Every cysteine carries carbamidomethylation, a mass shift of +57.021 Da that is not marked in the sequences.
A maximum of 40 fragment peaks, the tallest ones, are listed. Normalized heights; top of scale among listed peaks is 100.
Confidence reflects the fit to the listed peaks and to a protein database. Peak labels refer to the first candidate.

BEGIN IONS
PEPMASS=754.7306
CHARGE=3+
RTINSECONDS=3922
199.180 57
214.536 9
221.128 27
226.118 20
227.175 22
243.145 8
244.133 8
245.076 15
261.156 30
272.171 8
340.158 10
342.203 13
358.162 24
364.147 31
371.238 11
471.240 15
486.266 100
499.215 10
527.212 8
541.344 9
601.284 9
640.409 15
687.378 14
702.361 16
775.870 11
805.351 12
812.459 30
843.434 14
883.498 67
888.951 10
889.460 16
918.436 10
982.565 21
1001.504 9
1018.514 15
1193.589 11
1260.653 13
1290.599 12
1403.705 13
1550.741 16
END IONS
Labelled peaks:
261.156	y2
486.266	y4
601.284	y5
843.434	y7
1290.599	y11
1403.705	y12
702.361	y12^2+
1550.741	y13
775.870	y13^2+
1018.514	y17^2+
227.175	b2
342.203	b3
471.240	b4
888.951	b15^2+
1001.504	b17^2+
243.145	y2-H2O
244.133	y2-NH3
199.180	a2
226.118	int PQ
245.076	int DE
340.158	int PQN
358.162	int LDE
889.460	b15^2+ isotope
Candidate: ILDELKFLGDQFNKDPQNK [confident]
Modifications: none; Molecular formula: C102H160N26O32; Calculated monoisotopic mass: 2261.1692 Da; Precursor mass error: +0.3 ppm; Matched intensity: 60%; Source protein: Uncharacterized protein (ASPBRDRAFT_119451, A0A1L9USW0); Species: Aspergillus brasiliensis; Residues the ladder does not order: L5-K6, G9-F12, N13-K14, P16-Q17, N18-K19
Another precursor seems to contribute: TFDYVAGDVGIVPR (2+, m/z 754.89): y2 272.171, b3 364.147, y3 371.238, b4 527.212, y5 541.344, y6 640.409, y8 812.459, y9 883.498, y10 982.565, y12 1260.653

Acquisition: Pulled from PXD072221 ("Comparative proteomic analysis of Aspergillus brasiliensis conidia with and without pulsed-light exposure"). The biological material was derived from Aspergillus brasiliensis CBS 101740. The sample: strain: CBS 101740; material: conidia; treatment: untreated control; dose: 0 J/cm2. The proteins underwent trypsin digestion. Instrument = Q Exactive HF.